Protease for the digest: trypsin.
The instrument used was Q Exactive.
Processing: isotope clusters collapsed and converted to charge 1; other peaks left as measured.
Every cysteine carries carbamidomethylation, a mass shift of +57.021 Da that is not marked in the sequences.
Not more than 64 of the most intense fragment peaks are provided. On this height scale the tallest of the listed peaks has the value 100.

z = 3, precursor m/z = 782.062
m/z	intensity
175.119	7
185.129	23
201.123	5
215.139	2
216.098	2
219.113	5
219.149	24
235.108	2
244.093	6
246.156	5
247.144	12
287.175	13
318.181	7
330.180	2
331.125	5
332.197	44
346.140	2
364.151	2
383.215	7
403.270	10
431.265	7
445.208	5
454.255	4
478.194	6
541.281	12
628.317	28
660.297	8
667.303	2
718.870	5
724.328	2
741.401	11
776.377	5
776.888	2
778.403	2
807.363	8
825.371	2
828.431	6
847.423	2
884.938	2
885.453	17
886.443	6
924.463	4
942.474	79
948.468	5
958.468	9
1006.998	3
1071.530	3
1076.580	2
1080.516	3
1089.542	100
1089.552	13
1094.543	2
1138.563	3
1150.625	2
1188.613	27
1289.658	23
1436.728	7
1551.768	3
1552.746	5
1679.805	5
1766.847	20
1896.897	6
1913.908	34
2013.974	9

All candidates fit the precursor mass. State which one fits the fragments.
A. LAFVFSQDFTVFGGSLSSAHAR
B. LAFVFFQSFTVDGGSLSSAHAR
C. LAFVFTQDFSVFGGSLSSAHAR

The answer is A.

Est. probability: 99%
Explained peaks: 175.119 = y1; 246.156 = y2; 383.215 = y3; 454.255 = y4; 541.281 = y5; 628.317 = y6; 741.401 = y7; 828.431 = y8; 885.453 = y9; 942.474 = y10; 1089.542 = y11; 1188.613 = y12; 1289.658 = y13; 1436.728 = y14; 718.870 = y14(2+); 1551.768 = y15; 776.377 = y15(2+); 1679.805 = y16; 1766.847 = y17; 1913.908 = y18; 1006.998 = y19(2+); 185.129 = b2; 332.197 = b3; 431.265 = b4; 924.463 = y10-18; 1071.530 = y11-18; 1896.897 = y18-17; 1138.563 = b10-18; 403.270 = a4; 201.123 = int(TV); 216.098 = int(SQ); 219.113 = int(AF); 219.149 = int(FV-28); 235.108 = int(FS); 244.093 = int(QD); 247.144 = int(FV); 318.181 = int(AFV); 331.125 = int(SQD); 346.140 = int(DFT-18); 364.151 = int(DFT); 478.194 = int(FSQD)